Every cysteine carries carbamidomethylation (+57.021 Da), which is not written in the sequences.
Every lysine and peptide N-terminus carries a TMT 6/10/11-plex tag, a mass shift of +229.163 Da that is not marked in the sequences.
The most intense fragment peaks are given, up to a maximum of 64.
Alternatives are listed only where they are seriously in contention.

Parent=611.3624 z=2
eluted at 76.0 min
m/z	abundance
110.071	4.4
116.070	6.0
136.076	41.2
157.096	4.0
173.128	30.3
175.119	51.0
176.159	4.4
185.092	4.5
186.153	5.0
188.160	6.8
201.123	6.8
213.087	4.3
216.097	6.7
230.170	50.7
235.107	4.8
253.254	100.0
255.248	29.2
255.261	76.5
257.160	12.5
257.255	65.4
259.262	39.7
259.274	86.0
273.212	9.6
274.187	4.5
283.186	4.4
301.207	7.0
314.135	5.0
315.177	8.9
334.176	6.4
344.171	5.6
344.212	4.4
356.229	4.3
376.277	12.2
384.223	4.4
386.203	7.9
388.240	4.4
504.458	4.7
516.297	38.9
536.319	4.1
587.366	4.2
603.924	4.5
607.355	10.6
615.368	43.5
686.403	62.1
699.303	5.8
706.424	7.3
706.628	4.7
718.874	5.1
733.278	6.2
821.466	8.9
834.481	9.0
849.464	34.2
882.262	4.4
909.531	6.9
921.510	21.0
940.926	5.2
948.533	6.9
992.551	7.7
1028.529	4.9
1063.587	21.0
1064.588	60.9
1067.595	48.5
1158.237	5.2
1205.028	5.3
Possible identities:
1. ASQVAYVVR | 99%
PTMs: only the fixed ones
Calculated mass: 1220.7080 Da
Error: +1.8 ppm
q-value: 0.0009
Organism: Mytilus galloprovincialis
Neutral mass: 1220.710 Da
Fragment assignments: 136.076 immonium Y | 175.119 y1 | 230.170 tag ion | 257.160 y2-NH3 | 273.212 a1 | 274.187 y2 | 301.207 b1 | 334.176 int(VAY) | 356.229 y3-NH3 | 386.203 int(SQVA) | 388.240 b2 | 516.297 b3 | 536.319 y4 | 587.366 a4 | 607.355 y5 | 615.368 b4 | 686.403 b5 | 706.424 y6 | 821.466 a6 | 834.481 y7 | 849.464 b6 | 921.510 y8 | 948.533 b7

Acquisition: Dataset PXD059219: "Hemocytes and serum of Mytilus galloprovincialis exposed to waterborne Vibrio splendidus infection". Material from Mytilus galloprovincialis was analysed. The protease here was trypsin. For these measurements the instrument was LTQ Orbitrap Elite.